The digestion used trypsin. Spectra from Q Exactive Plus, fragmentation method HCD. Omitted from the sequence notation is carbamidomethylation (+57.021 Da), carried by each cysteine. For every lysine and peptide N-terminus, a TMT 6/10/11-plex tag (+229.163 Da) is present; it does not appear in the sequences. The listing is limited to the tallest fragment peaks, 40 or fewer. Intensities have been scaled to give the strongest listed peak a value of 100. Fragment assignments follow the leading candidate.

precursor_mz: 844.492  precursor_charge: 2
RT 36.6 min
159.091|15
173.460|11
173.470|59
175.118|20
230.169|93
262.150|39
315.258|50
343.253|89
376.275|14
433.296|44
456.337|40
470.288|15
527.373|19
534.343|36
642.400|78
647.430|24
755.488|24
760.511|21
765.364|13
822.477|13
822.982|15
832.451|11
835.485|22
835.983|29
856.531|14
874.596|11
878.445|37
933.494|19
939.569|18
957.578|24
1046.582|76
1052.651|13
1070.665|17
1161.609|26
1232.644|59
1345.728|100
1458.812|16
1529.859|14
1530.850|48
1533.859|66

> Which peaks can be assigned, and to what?
175.118,y1
230.169,whole tag
262.150,y2
315.258,a1
343.253,b1
456.337,b2
527.373,b3
642.400,b4
755.488,b5
832.451,y7
835.485,precursor-H2O^2
835.983,precursor-NH3^2
856.531,b6
933.494,y8
939.569,b7-H2O
957.578,b7
1046.582,y9
1052.651,b8-H2O
1070.665,b8
1161.609,y10
1232.644,y11
1345.728,y12

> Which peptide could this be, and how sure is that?
IIADLTTLINESR
Estimated confidence: 99%
Close rivals: none close

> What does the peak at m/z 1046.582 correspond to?
m/z 1046.582: y9, the last 9 residues (LTTLINESR), charge 1+.

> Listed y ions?
y1, y2, y7, y8, y9, y10, y11 and y12.